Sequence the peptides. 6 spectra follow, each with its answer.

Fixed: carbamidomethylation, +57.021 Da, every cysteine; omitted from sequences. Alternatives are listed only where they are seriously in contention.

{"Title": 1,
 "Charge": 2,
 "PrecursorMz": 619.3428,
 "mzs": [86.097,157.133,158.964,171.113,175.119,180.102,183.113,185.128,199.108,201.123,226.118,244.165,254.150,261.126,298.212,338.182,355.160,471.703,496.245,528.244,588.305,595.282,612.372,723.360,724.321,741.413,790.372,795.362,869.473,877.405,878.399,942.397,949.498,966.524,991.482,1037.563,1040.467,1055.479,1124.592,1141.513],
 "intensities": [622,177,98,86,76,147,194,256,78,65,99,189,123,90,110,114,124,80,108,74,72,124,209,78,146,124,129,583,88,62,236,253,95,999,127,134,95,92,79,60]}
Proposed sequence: ISAPQEPTGLPK
ID confidence: 99%
Other contenders: nothing close
Mods: none
Formula: C55H92N14O18
Precursor mass error: -0.3 ppm
Explained intensity: 51%
Protein: Peptidase (NCAV_1581, A0A2K5ASW6)
Specificity: one end was not made by the enzyme
Ions assigned:
- immonium L/I, 86.10
- internal-GL, 171.11
- b2-H2O, 183.11
- internal-PT, 199.11
- b2, 201.12
- internal-PQ, 226.12
- y2, 244.17
- b3-H2O, 254.15
- internal-PQE, 355.16
- y6, 612.37
- b7, 723.36
- y7, 741.41
- y8, 869.47
- y9-NH3, 949.50
- y9, 966.52
- y10, 1037.56
- y11, 1124.59

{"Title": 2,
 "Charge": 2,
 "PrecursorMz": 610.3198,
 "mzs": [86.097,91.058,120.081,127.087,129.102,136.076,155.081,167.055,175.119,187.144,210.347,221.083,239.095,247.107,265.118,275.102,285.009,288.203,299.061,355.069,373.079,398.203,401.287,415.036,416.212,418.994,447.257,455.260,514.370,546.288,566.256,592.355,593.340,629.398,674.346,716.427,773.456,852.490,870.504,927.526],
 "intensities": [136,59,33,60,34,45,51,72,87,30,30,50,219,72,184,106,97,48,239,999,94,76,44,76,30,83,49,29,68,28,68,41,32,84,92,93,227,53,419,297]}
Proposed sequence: EYGPGSDLLLR
ID confidence: 99%
Other contenders: nothing close
Mods: none
Formula: C54H86N14O18
Precursor mass error: +0.5 ppm
Explained intensity: 44%
Protein: Putative Surface associated S-layer protein (NCAV_0187, A0A2K5AP30)
Specificity: one end was not made by the enzyme
Ions assigned:
- immonium L/I, 86.10
- internal-GP-CO, 127.09
- immonium Y, 136.08
- internal-GP, 155.08
- y1, 175.12
- a2, 265.12
- b2-H2O, 275.10
- y2, 288.20
- y3, 401.29
- y9-H2O++, 455.26
- y4, 514.37
- y5, 629.40
- y6, 716.43
- y7, 773.46
- y8-H2O, 852.49
- y8, 870.50
- y9, 927.53

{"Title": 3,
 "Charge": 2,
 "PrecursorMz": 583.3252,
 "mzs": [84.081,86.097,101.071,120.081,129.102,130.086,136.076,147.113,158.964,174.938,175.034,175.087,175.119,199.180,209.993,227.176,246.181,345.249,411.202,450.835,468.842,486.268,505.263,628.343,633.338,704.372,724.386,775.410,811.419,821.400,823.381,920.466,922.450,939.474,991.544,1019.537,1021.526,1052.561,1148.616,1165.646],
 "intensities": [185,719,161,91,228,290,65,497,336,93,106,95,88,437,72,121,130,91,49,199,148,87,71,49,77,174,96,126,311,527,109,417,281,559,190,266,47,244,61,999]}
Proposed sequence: LLQSIEDVVK, carrying a sodium ion in place of a proton (+21.982 Da) at an undetermined site
ID confidence: 90%
Other contenders: nothing close
Protein: A-type ATP synthase subunit I (NCAV_0070, A0A2K5ANQ4)
Ions assigned:
- immonium K-NH3, 84.08
- immonium L/I, 86.10
- immonium Q, 101.07
- y1-H2O, 129.10
- y1-NH3, 130.09
- y1, 147.11
- a2, 199.18
- b2, 227.18
- y2, 246.18
- y3, 345.25
- y6, 724.39
- y7, 811.42
- b7, 821.40
- b8, 920.47
- y8-NH3, 922.45
- y8, 939.47
- a9, 991.54
- b9, 1019.54
- y9, 1052.56
- precursor, 1165.65

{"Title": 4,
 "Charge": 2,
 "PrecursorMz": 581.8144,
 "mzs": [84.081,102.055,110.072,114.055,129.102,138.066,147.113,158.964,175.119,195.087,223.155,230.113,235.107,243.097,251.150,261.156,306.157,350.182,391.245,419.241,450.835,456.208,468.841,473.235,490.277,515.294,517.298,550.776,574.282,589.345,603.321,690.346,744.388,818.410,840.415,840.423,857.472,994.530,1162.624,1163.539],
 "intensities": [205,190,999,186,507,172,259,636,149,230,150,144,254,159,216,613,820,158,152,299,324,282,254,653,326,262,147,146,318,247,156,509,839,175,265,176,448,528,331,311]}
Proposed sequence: PAHIAVTPDNK
ID confidence: 99%
Other contenders: nothing close
Mods: none
Formula: C51H83N15O16
Precursor mass error: +0.0 ppm
Explained intensity: 62%
Protein: YNCE-like beta-propeller domain-containing protein (NCAV_0415, A0A2K5APS5)
Specificity: one end was not made by the enzyme
Ions assigned:
- immonium K-NH3, 84.08
- immonium H, 110.07
- y1-H2O, 129.10
- y1, 147.11
- internal-HI-CO, 223.16
- internal-HI, 251.15
- y2, 261.16
- b3, 306.16
- a4, 391.25
- b4, 419.24
- y4-NH3, 456.21
- y4, 473.24
- b5, 490.28
- y5, 574.28
- b6, 589.35
- y7, 744.39
- y8, 857.47
- y9, 994.53
- precursor, 1162.62

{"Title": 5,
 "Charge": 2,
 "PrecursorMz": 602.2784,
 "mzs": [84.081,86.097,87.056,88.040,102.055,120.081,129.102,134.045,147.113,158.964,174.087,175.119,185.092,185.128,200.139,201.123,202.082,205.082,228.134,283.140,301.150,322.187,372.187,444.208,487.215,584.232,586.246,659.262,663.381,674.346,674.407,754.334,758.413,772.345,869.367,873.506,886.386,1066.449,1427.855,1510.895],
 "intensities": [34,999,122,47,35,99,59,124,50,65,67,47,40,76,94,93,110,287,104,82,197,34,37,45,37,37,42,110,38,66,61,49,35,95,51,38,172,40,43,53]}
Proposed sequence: NSVADDGINIAD
ID confidence: 99%
Other contenders: nothing close
Mods: none
Formula: C48H78N14O22
Precursor mass error: +0.6 ppm
Explained intensity: 74%
Protein: Putative Surface associated S-layer protein (NCAV_0187, A0A2K5AP30)
Specificity: one end was not made by the enzyme
Ions assigned:
- immonium L/I, 86.10
- a1, 87.06
- immonium D, 88.04
- y1, 134.05
- a2, 174.09
- internal-IA, 185.13
- internal-IN-CO, 200.14
- b2, 202.08
- y2, 205.08
- internal-IN, 228.13
- b3-H2O, 283.14
- b3, 301.15
- b4, 372.19
- b5, 487.22
- b6-H2O, 584.23
- b7, 659.26
- b8-H2O, 754.33
- b8, 772.35
- b9-NH3, 869.37
- b9, 886.39

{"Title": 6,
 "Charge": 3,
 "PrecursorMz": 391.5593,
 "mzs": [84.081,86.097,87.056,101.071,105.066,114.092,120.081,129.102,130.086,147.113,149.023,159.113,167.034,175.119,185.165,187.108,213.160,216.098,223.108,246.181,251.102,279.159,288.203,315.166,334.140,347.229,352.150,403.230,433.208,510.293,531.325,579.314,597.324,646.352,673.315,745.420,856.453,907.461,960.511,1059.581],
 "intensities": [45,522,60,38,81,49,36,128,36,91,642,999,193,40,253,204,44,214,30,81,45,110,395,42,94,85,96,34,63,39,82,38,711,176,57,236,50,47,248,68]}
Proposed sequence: LVSQVN(deam)KDLR
ID confidence: 99%
Other contenders: nothing close
Mods: deamidation on N6
Formula: C50H89N15O17
Precursor mass error: -0.0 ppm
Explained intensity: 36%
Protein: Ammonia monooxygenase subunit B (amoB, A0A2I7UGI0)
Ions assigned:
- immonium K-NH3, 84.08
- immonium L/I, 86.10
- immonium Q, 101.07
- y1, 175.12
- a2, 185.17
- b2, 213.16
- y2, 288.20
- y5-NH3++, 315.17
- y3, 403.23
- b5-NH3, 510.29
- y4, 531.33
- y5, 646.35
- y6, 745.42
- y7-NH3, 856.45
- y8, 960.51
- y9, 1059.58

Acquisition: Taxonomy: Candidatus Nitrosocaldus cavascurensis. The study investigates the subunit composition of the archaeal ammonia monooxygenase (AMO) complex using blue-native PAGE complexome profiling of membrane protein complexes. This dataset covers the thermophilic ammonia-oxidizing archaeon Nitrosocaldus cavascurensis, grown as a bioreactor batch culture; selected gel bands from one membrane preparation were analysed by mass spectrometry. Digest: trypsin. These spectra were measured on Q Exactive HF. Multiply charged fragments may be listed at their singly charged m/z, since the data were charge-deconvoluted.